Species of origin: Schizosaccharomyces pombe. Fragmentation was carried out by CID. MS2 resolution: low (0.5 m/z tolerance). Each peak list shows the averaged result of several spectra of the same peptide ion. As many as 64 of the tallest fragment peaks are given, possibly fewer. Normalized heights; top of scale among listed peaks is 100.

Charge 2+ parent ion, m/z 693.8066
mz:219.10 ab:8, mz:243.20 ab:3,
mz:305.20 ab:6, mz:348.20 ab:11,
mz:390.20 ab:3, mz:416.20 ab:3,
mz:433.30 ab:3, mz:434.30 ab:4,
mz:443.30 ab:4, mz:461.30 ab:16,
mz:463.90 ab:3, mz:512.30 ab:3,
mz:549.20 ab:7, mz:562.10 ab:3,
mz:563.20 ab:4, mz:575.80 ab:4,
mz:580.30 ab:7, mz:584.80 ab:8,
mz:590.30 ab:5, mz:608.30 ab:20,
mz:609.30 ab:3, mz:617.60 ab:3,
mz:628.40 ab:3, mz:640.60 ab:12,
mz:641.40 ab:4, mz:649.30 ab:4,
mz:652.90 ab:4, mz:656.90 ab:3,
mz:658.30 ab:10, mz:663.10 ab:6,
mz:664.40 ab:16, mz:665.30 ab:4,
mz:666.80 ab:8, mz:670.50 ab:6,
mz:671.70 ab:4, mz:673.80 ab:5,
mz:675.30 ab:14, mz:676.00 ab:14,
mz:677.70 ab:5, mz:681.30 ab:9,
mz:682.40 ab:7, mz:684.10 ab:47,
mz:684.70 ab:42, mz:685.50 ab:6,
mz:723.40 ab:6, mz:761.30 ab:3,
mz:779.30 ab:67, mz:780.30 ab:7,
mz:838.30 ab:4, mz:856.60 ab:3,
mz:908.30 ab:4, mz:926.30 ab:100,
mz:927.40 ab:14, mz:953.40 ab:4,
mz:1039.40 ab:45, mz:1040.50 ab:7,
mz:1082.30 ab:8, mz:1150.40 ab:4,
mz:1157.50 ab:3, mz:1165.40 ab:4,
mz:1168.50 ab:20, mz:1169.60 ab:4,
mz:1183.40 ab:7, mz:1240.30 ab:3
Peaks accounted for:
y3 +TGK	305.20
y4 +E	434.30
y5 +D	549.20
y6 +D	664.40
y7 +D	779.30
y7^2	390.20
y8 +F	926.30
y9 +L	1039.40
y10 +E	1168.50
y10^2	584.80
y11^2 +F	658.30
b2 +AF	219.10
b3 +E	348.20
b4 +L	461.30
b5 +F	608.30
b6 +D	723.40
b7 +D	838.30
b8 +D	953.40
b9 +E	1082.30
b10 +T	1183.40
y4-H2O	416.20
y7-H2O	761.30
y8-H2O	908.30
y10-H2O	1150.40
b4-H2O	443.30
b5-H2O	590.30
b10-H2O	1165.40
a4	433.30
a5	580.30
p-H2O^2	684.70
b5 isotope	609.30
y6 isotope	665.30
y7 isotope	780.30
y8 isotope	927.40
y9 isotope	1040.50
y10 isotope	1169.60
First choice: AFELFDDDETGK
Reliability: confident, 99%
PTMs: none
Elemental formula: C61H87N13O24
Share of listed intensity explained: 72%
Bonds covered: 10 of 11